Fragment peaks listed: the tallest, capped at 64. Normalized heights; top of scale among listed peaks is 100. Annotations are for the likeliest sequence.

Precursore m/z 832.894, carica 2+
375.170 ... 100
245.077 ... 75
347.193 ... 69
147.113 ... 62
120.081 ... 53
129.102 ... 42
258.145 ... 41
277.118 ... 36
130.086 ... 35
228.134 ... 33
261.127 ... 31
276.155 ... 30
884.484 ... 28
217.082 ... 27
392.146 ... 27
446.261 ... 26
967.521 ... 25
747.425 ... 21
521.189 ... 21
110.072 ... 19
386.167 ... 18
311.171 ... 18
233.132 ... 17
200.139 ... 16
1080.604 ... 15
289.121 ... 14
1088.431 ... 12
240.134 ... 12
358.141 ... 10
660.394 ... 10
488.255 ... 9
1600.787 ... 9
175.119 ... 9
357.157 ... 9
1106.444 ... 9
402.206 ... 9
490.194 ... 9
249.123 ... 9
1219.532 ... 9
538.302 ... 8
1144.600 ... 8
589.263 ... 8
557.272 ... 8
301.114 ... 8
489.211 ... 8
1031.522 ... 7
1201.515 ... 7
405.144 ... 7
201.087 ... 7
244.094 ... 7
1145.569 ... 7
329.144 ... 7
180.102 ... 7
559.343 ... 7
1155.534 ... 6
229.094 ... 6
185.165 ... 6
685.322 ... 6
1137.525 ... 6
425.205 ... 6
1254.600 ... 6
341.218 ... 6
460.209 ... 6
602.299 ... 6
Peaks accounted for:
| m/z | ion |
|---|---|
| 245.077 | b2 |
| 347.193 | y3 |
| 147.113 | y1 |
| 120.081 | imm F |
| 129.102 | y1-H2O |
| 258.145 | y2-H2O |
| 277.118 | internal-EF |
| 130.086 | y1-NH3 |
| 261.127 | internal-LM[Oxidation] |
| 276.155 | y2 |
| 884.484 | y8 |
| 217.082 | a2 |
| 392.146 | b3 |
| 446.261 | y4 |
| 967.521 | y9-CH4SO |
| 747.425 | y7 |
| 521.189 | b4 |
| 110.072 | imm H |
| 233.132 | internal-LM[Oxidation]-CO |
| 1080.604 | y10-CH4SO |
| 1088.431 | b9-H2O |
| 660.394 | y6 |
| 1106.444 | b9 |
| 249.123 | internal-EF-CO |
| 1219.532 | b10 |
| 1144.600 | y10 |
| 1031.522 | y9 |
| 1201.515 | b10-H2O |
| 201.087 | internal-AE |
| 559.343 | y5 |
| 1155.534 | b10-CH4SO |
| 1254.600 | b11-CH4SO |
Matches: {"DEFELM[Oxidation]HSTLVAEK": 0.99}
Backbone bonds with an ion: 12 of 13
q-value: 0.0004
Residues whose order the peaks leave open: D1-E2

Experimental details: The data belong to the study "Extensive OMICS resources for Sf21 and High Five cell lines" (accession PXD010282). Species listed for the study: Spodoptera frugiperda and Trichoplusia ni. Sample conditions: strain: Sf21; material: cells; extract: tryptic peptides, high pH reversed-phase prefractionated; method: MaxQuant Andromeda peak list, HCD FTMS. The peptides result from digestion with trypsin. Fragments with a clear isotope pattern were recalculated as singly charged ions.